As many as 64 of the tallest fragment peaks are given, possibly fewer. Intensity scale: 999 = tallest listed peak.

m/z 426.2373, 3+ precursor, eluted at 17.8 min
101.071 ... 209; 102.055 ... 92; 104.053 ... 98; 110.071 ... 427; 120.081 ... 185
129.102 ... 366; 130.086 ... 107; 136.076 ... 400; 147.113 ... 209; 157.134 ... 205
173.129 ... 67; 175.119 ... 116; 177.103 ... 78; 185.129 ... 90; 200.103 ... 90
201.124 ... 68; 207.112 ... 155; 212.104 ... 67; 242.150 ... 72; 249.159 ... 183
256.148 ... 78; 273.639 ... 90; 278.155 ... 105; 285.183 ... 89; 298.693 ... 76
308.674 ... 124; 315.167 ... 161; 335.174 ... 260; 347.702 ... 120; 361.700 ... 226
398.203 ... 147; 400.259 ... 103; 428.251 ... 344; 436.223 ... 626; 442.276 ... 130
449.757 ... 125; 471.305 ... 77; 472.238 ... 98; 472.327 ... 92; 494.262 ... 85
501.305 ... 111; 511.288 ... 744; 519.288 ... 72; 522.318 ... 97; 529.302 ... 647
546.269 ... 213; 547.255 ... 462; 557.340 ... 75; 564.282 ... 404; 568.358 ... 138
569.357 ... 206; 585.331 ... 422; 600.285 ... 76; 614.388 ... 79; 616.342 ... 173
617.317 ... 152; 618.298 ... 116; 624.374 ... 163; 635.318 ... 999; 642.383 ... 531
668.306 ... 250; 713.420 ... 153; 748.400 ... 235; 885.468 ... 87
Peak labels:
101.071,immonium Q
102.055,immonium E
104.053,immonium M
129.102,y1-H2O
130.086,y1-NH3
147.113,y1
157.134,LA-CO internal
185.129,LA internal
200.103,AQ internal
256.148,b5-H2O++
273.639,y5-H2O++
278.155,y2
315.167,b3
335.174,y3
400.259,a4
428.251,b4
436.223,y4
501.305,a5
511.288,b5-H2O
529.302,b5
546.269,y5-H2O
547.255,y5-NH3
564.282,y5
614.388,a6
618.298,y6-NH3
624.374,b6-H2O
635.318,y6
642.383,b6
713.420,b7
748.400,y7
Best hit: KGELTLAQTGMK (99%)
Formula: C54H97N15O18S | Error: +3.4 ppm | Matched intensity: 62% | Bonds covered: 9 of 11

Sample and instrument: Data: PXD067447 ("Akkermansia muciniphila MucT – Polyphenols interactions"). Source organism: Akkermansia muciniphila ATCC BAA-835. Conditions of this sample: strain: MucT (ATCC BAA-835); material: cells; medium: basal medium; treatment: vehicle control; time: 12 h. Peptides were generated by digestion with trypsin. Note that the data were acquired on Orbitrap Exploris 480 with HCD fragmentation.